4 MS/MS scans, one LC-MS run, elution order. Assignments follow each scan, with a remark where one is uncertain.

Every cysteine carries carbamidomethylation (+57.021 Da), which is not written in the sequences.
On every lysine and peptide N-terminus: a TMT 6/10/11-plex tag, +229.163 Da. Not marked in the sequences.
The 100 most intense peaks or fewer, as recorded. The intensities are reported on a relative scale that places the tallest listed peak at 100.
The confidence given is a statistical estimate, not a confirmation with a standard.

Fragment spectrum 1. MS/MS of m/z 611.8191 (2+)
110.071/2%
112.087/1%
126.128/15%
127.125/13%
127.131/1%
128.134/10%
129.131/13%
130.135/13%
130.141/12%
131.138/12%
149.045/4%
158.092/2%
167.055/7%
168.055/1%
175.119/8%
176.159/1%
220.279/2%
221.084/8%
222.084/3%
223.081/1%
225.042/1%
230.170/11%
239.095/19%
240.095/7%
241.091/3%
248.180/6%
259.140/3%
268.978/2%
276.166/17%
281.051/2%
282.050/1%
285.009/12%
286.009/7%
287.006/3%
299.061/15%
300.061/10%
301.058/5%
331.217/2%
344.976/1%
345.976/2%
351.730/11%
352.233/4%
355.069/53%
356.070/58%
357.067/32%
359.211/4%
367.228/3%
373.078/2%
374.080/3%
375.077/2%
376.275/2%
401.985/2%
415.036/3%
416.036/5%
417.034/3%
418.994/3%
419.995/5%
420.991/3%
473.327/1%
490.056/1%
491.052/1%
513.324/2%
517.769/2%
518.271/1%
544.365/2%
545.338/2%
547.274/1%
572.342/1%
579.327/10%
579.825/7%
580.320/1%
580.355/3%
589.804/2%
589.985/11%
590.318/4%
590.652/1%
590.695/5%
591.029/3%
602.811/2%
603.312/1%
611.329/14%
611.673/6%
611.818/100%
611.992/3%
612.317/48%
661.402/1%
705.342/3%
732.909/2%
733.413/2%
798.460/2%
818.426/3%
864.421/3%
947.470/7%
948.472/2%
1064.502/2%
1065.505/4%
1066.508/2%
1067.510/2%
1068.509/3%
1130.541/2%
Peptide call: EGMGTLETR (prob. 90%)
PTMs: only the fixed ones
Mass error: +0.8 ppm
Precursor neutral mass: 1221.624 Da
Matched peaks: [(112.087, "imm. R-NH3"), (126.128, "reporter ion"), (127.125, "reporter ion"), (127.131, "reporter ion"), (128.134, "reporter ion"), (129.131, "reporter ion"), (130.135, "reporter ion"), (130.141, "reporter ion"), (131.138, "reporter ion"), (158.092, "y1-NH3"), (175.119, "y1"), (230.170, "cleaved tag"), (259.140, "y2-NH3"), (276.166, "y2"), (331.217, "a1"), (359.211, "b1"), (547.274, "b3"), (602.811, "p-H2O(2+)"), (603.312, "p-H2O(2+)+i"), (611.818, "p(2+)"), (612.317, "p(2+)+i"), (705.342, "b5"), (818.426, "b6"), (864.421, "y8"), (947.470, "b7"), (948.472, "b7+i")]

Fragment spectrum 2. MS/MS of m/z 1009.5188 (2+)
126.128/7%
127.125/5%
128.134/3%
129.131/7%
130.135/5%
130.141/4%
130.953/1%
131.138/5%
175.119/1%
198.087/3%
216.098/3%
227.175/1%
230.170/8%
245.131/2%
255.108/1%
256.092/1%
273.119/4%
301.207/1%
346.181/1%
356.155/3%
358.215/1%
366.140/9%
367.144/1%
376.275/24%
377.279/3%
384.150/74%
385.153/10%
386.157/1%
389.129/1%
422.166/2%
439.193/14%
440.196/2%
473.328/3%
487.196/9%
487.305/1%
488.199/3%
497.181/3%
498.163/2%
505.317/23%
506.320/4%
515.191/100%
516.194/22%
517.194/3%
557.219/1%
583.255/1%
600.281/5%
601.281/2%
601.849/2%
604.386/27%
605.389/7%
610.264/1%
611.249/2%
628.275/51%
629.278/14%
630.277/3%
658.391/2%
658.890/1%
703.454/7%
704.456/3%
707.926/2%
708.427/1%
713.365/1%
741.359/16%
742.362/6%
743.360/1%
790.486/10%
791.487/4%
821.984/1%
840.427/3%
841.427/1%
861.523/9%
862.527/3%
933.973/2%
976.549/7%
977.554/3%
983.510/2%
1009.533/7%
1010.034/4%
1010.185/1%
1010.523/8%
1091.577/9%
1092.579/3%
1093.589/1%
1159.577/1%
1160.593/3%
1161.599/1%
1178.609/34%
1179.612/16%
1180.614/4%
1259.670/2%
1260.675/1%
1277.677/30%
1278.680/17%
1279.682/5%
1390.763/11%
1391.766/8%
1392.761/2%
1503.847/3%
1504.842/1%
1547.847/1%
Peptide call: ADLVACPPGWGCEK (prob. 90%)
PTMs: only the fixed ones
Mass error: +3.1 ppm
Protein's organism: Oceanidesulfovibrio marinus
Precursor neutral mass: 2017.023 Da
Matched peaks: [(126.128, "reporter ion"), (127.125, "reporter ion"), (128.134, "reporter ion"), (129.131, "reporter ion"), (130.135, "reporter ion"), (130.141, "reporter ion"), (131.138, "reporter ion"), (230.170, "cleaved tag"), (301.207, "b1"), (376.275, "y1"), (377.279, "y1+i"), (487.305, "y2-H2O"), (505.317, "y2"), (506.320, "y2+i"), (1159.577, "y8")]

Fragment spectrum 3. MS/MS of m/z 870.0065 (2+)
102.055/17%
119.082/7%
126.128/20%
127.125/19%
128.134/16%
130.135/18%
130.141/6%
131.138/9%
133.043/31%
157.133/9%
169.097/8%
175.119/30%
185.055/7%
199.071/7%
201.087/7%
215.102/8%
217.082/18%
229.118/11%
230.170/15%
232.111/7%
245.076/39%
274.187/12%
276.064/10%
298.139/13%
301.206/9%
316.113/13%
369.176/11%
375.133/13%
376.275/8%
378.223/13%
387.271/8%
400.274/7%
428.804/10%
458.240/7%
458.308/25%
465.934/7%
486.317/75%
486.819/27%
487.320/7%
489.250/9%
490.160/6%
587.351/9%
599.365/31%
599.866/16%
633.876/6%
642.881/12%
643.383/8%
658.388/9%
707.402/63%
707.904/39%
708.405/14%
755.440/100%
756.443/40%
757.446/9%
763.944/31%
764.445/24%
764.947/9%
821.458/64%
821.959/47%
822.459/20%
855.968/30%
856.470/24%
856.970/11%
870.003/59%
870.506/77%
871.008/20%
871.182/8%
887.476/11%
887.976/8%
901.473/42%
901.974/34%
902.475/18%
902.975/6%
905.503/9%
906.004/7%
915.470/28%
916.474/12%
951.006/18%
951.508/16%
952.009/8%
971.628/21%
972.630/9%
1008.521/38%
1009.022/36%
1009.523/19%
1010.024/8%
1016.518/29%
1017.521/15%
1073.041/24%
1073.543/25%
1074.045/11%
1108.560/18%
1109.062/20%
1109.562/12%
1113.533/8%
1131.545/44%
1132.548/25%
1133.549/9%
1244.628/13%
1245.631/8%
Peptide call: SGDLTDVAYVLK (prob. 45%)
Precursor neutral mass: 1737.998 Da
Matched peaks: [(126.128, "reporter ion"), (127.125, "reporter ion"), (128.134, "reporter ion"), (130.135, "reporter ion"), (130.141, "reporter ion"), (131.138, "reporter ion"), (230.170, "cleaved tag"), (376.275, "y1"), (489.250, "b3"), (870.003, "p(2+)"), (870.506, "p(2+)+i"), (871.008, "p(2+)+2i")]

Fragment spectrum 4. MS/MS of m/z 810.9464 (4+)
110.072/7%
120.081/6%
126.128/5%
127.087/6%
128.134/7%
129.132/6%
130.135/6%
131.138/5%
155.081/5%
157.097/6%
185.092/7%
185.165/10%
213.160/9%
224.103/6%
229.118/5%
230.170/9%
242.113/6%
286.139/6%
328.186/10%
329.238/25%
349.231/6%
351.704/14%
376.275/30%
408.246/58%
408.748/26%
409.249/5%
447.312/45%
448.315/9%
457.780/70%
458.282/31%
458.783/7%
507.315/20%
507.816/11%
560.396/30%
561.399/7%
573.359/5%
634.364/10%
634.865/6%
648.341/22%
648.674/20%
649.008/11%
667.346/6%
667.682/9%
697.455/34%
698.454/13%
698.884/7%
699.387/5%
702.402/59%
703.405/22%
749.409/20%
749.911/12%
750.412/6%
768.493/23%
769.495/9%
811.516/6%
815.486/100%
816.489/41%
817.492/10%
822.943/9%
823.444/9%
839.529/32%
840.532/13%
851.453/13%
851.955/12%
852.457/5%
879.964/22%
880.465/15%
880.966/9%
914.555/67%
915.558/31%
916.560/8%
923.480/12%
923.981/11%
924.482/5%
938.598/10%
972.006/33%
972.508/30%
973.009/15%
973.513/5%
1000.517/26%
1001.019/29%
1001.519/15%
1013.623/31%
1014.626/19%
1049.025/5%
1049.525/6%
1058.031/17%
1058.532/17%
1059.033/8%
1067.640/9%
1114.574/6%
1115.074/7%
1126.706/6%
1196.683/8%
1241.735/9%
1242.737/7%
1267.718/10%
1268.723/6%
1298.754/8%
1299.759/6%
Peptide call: VPFELVVLDGPSGGFTEAEEVAAHLAK (prob. 99%)
PTMs: only the fixed ones
Mass error: +2.5 ppm
Protein's organism: Oceanidesulfovibrio marinus
Precursor neutral mass: 3239.756 Da
Matched peaks: [(110.072, "imm. H"), (120.081, "imm. F"), (126.128, "reporter ion"), (127.087, "GP-CO internal"), (128.134, "reporter ion"), (129.132, "reporter ion"), (130.135, "reporter ion"), (131.138, "reporter ion"), (155.081, "GP internal"), (157.097, "PS-CO internal"), (185.092, "PS internal"), (185.165, "LV-CO internal"), (213.160, "LV internal"), (224.103, "GPS-H2O internal"), (229.118, "LD internal"), (230.170, "cleaved tag"), (242.113, "GPS internal"), (286.139, "LDG internal"), (328.186, "VLD internal"), (329.238, "b1"), (349.231, "y4(2+)"), (376.275, "y1"), (447.312, "y2"), (448.315, "y2+i"), (560.396, "y3"), (561.399, "y3+i"), (573.359, "b3"), (634.364, "y10(2+)"), (634.865, "y10(2+)+i"), (648.341, "y17(3+)"), (648.674, "y17(3+)+i"), (649.008, "y17(3+)+2i"), (667.346, "y18(3+)"), (667.682, "y18(3+)+i"), (697.455, "y4"), (698.454, "y4+i"), (698.884, "y11(2+)"), (699.387, "y11(2+)+i"), (702.402, "b4"), (703.405, "b4+i"), (749.409, "y12(2+)"), (749.911, "y12(2+)+i"), (750.412, "y12(2+)+2i"), (768.493, "y5"), (769.495, "y5+i"), (815.486, "b5"), (816.489, "b5+i"), (817.492, "b5+2i"), (822.943, "y13(2+)"), (823.444, "y13(2+)+i"), (839.529, "y6"), (840.532, "y6+i"), (851.453, "y14(2+)"), (851.955, "y14(2+)+i"), (852.457, "y14(2+)+2i"), (879.964, "y15(2+)"), (880.465, "y15(2+)+i"), (880.966, "y15(2+)+2i"), (914.555, "b6"), (915.558, "b6+i"), (916.560, "b6+2i"), (923.480, "y16(2+)"), (923.981, "y16(2+)+i"), (924.482, "y16(2+)+2i"), (938.598, "y7"), (972.006, "y17(2+)"), (972.508, "y17(2+)+i"), (973.009, "y17(2+)+2i"), (973.513, "y17(2+)+3i"), (1000.517, "y18(2+)"), (1001.019, "y18(2+)+i"), (1001.519, "y18(2+)+2i"), (1013.623, "b7"), (1014.626, "b7+i"), (1049.025, "y19-H2O(2+)"), (1049.525, "y19-H2O(2+)+i"), (1058.031, "y19(2+)"), (1058.532, "y19(2+)+i"), (1059.033, "y19(2+)+2i"), (1067.640, "y8"), (1114.574, "y20(2+)"), (1115.074, "y20(2+)+i"), (1126.706, "b8"), (1196.683, "y9"), (1241.735, "b9"), (1242.737, "b9+i"), (1267.718, "y10"), (1268.723, "y10+i"), (1298.754, "b10"), (1299.759, "b10+i")]

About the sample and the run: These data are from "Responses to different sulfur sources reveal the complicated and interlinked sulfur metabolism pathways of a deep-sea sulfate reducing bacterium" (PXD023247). Origin (species): Oceanidesulfovibrio marinus. The protease here was trypsin. The mass spectrometer used was Q Exactive Plus, with HCD as the fragmentation method.